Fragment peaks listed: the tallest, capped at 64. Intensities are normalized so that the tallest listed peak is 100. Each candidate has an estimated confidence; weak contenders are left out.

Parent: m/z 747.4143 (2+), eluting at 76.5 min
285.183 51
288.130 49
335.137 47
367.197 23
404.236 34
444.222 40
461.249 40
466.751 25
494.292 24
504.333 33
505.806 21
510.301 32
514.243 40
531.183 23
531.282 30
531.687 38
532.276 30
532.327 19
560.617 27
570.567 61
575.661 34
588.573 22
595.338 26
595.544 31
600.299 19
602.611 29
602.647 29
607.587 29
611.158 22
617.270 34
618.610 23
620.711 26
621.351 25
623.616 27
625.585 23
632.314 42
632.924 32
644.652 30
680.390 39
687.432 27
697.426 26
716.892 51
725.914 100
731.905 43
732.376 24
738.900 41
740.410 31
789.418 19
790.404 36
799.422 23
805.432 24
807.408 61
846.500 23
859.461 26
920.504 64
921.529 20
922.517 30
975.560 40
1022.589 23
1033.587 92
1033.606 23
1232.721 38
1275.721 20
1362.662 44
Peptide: FAAK[+43.0058]LIEGVLDFK (prob. 40%)
Peak labels:
ion	m/z
y5	621.351
y8	920.504
y9	1033.587
y11	1275.721
b4	461.249
y7-H2O	789.418
y7-NH3	790.404
b4-NH3	444.222
b7-NH3	799.422
prec-NH3²⁺	738.900

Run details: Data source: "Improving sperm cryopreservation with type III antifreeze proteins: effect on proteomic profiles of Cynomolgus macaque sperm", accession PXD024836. Sample conditions: organism: Macaca fascicularis; material: sperm. Proteins were digested with trypsin. Analysis was carried out on timsTOF Pro.